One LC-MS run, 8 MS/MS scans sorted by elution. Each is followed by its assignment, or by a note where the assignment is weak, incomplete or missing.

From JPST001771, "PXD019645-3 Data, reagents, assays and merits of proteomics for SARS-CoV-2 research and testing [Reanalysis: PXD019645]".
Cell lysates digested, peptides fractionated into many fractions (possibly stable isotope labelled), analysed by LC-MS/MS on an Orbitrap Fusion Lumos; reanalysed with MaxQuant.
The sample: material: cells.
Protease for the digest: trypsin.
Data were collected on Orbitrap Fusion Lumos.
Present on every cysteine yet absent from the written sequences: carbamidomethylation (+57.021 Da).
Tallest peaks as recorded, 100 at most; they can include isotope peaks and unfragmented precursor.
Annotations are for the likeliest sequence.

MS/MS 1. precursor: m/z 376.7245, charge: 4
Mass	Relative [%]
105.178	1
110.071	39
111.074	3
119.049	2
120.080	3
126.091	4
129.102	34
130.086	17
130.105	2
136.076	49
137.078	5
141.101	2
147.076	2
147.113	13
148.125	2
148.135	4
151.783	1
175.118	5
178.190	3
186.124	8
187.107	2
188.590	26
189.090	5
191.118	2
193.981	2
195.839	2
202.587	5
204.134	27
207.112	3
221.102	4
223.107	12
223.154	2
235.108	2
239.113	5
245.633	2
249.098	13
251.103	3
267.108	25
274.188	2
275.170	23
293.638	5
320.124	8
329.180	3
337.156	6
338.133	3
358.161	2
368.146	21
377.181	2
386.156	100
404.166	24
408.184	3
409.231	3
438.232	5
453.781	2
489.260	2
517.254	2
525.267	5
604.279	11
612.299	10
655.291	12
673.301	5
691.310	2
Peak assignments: nothing assigned
Matches: unknown

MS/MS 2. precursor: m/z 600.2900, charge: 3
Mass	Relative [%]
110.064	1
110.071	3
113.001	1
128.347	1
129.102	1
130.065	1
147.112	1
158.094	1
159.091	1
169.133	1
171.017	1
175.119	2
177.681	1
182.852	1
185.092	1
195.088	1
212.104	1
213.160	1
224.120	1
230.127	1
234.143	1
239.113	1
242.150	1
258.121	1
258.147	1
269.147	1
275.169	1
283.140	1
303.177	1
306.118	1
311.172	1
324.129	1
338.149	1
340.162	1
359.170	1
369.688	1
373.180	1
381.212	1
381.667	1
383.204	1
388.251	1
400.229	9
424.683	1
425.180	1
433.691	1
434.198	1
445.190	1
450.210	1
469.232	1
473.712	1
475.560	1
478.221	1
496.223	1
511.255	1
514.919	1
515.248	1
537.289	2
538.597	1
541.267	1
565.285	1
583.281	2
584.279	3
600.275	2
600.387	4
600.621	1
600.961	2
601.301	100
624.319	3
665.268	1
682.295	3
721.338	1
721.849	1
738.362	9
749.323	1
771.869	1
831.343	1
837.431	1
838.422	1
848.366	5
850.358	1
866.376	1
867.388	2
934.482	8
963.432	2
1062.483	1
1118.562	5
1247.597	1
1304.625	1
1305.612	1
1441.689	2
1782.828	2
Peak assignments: nothing assigned
Matches: unassigned

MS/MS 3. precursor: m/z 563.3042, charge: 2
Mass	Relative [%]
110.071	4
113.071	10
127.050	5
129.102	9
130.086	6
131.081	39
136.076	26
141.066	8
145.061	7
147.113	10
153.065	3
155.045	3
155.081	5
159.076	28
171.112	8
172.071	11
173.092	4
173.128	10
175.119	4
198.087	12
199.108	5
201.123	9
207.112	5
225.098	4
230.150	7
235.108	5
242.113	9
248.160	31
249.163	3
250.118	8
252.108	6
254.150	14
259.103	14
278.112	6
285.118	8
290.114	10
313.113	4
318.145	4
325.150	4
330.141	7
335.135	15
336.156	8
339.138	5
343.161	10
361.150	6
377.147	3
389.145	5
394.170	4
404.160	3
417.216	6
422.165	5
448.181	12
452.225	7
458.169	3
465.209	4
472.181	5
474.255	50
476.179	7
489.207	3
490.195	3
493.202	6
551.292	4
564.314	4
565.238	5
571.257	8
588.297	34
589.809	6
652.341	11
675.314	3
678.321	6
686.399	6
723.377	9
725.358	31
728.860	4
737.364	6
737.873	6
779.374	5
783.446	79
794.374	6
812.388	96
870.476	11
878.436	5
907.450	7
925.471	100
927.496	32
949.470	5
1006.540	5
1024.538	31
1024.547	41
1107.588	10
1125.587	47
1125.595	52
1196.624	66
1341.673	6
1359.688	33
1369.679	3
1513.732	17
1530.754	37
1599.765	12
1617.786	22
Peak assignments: 175.119 (y1 +R); 686.399 (y6); 783.446 (y7 +P); 870.476 (y8 +S); 927.496 (y9 +G); 1024.547 (y10 +P); 199.108 (b2 +TP); 343.161 (b4 +GS); 1006.540 (y10-H2O); 325.150 (b4-H2O); 171.112 (a2); 1125.595 (prec)
Matches: {"TPGSPGNLQVR": "85%"}
Mods: none

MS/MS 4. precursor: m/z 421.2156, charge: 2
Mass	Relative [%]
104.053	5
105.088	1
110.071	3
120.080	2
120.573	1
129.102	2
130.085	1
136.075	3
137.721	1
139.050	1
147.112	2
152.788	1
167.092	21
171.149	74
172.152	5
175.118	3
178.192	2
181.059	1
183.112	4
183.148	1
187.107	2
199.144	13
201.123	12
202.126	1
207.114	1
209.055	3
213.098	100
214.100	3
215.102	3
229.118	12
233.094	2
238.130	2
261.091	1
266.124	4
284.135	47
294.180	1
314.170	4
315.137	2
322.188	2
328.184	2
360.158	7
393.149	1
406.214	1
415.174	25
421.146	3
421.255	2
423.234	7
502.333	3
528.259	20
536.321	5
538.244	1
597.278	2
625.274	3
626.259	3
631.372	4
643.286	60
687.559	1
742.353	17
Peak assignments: nothing assigned
Matches: unknown

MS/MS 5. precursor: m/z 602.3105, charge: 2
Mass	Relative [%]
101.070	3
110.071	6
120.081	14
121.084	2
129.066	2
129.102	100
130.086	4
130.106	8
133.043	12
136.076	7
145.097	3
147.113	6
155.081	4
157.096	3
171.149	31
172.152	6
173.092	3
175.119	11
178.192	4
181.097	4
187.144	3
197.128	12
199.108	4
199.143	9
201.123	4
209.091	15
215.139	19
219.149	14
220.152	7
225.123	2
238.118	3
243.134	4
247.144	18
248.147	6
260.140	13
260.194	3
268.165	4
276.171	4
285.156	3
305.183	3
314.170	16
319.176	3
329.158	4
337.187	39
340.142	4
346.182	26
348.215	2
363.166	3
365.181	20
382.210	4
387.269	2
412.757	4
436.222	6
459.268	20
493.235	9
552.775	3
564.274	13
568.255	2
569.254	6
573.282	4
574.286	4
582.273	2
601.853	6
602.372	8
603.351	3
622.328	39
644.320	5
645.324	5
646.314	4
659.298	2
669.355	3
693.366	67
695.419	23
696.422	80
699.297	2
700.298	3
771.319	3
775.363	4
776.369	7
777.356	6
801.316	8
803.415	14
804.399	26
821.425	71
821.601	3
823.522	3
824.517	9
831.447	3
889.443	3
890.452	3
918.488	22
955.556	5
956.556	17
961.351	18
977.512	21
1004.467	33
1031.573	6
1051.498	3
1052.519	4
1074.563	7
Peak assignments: 175.119 (y1 +R); 346.182 (y3 +GN); 459.268 (y4 +I); 622.328 (y5 +Y); 693.366 (y6 +A); 821.425 (y7 +Q); 977.512 (y9 +GV); 1074.563 (y10 +P); 329.158 (y3-NH3); 804.399 (y7-NH3); 209.091 (b2-H2O); 365.181 (b4-H2O); 493.235 (b5-H2O); 564.274 (b6-H2O); 199.108 (a2); 285.156 (internal GVQ); 363.166 (internal QAY); 382.210 (internal PGVQ); 101.070 (imm. Q); 136.076 (imm. Y)
Matches: {"EPGVQAYIGNR": "99%"}
Mods: none

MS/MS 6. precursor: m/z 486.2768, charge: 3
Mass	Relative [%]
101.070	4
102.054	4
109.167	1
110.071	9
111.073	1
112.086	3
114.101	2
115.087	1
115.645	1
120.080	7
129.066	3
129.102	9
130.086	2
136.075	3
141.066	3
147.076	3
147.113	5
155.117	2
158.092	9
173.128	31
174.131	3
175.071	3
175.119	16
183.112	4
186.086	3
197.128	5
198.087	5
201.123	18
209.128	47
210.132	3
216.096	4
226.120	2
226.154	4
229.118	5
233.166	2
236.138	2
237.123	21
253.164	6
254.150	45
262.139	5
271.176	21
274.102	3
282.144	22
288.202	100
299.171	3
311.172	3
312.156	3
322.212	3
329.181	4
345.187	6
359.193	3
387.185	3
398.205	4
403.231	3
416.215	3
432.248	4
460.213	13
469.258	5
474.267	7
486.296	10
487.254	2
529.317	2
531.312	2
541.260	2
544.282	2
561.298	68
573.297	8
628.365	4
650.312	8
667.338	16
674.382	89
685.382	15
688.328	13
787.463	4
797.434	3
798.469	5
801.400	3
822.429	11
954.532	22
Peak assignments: nothing assigned
Matches: no reliable match

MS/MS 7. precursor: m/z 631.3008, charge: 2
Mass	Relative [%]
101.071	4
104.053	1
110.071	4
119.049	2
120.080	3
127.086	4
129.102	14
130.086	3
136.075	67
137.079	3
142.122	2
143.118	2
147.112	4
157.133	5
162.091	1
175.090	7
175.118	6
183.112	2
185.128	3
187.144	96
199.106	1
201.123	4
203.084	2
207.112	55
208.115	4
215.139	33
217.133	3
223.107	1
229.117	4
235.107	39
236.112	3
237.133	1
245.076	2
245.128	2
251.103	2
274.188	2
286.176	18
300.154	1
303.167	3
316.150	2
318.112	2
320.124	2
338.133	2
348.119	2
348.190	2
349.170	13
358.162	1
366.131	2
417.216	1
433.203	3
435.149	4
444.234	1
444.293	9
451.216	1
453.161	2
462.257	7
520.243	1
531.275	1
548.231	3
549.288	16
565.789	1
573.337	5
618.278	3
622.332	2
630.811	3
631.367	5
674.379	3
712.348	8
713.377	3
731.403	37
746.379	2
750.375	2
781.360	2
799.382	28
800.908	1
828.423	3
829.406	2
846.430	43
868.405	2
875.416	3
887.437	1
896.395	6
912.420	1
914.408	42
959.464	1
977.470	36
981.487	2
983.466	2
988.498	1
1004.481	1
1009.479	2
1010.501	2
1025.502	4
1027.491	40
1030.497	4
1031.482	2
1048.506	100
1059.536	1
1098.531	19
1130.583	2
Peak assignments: nothing assigned
Matches: no confident match

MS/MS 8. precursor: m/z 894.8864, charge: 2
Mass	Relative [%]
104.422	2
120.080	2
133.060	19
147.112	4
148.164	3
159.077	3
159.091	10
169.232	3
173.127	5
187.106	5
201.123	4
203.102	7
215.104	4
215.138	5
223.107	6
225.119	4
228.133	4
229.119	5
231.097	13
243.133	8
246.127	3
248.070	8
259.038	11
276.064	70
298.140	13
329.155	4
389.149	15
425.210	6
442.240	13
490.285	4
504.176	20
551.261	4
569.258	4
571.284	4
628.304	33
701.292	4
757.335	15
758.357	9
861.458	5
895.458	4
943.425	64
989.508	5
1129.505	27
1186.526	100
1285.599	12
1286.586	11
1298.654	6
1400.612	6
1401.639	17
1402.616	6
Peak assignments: nothing assigned
Matches: not identified